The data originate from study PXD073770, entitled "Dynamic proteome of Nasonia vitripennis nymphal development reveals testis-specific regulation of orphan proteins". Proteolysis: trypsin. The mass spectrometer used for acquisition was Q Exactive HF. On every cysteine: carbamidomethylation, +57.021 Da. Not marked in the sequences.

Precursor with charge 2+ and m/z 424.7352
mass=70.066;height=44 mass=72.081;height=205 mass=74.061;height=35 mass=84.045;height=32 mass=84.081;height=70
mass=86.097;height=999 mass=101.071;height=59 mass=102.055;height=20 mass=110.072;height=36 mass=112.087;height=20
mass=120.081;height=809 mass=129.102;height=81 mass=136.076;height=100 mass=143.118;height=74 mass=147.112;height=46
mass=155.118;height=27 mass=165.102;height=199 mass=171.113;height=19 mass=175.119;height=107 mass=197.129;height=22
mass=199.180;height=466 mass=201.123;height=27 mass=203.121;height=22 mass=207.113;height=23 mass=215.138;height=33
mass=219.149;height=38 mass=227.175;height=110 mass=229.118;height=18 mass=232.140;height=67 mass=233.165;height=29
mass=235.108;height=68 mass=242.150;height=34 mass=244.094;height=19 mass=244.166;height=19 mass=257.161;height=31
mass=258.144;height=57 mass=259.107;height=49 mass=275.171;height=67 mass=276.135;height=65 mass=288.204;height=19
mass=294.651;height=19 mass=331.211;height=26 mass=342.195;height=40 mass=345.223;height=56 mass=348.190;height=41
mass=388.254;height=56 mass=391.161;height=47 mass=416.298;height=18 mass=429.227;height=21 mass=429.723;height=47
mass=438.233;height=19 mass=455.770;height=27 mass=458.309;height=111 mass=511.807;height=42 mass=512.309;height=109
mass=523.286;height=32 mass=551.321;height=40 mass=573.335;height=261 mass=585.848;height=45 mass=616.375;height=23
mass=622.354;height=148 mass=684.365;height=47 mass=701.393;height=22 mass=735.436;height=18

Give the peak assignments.
175.119 [y(1)] | 232.140 [y(2)] | 345.223 [y(3)] | 458.309 [y(4)] | 573.335 [y(5)] | 701.393 [y(6)] | 276.135 [b(2)] | 391.161 [b(3)] | 684.365 [y(6)-NH3] | 342.195 [y(6)-H2O++] | 259.107 [b(2)-NH3] | 143.118 [IG-CO internal] | 171.113 [IG internal] | 201.123 [DL-CO internal] | 229.118 [DL internal] | 244.094 [QD internal] | 84.045 [Q-NH3 immonium] | 86.097 [L/I immonium] | 101.071 [Q immonium] | 112.087 [R-NH3 immonium] | 120.081 [F immonium]

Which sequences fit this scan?
FQDLIGR
Conf.: 0.99
Apparently also in the isolation window: LLAYLQK, charge 2, m/z 424.77; its peaks: 147.112 [y(1)] | 227.175 [b(2)] | 275.171 [y(2)] | 388.254 [y(3)] | 551.321 [y(4)] | 622.354 [y(5)] | 735.436 [y(6)]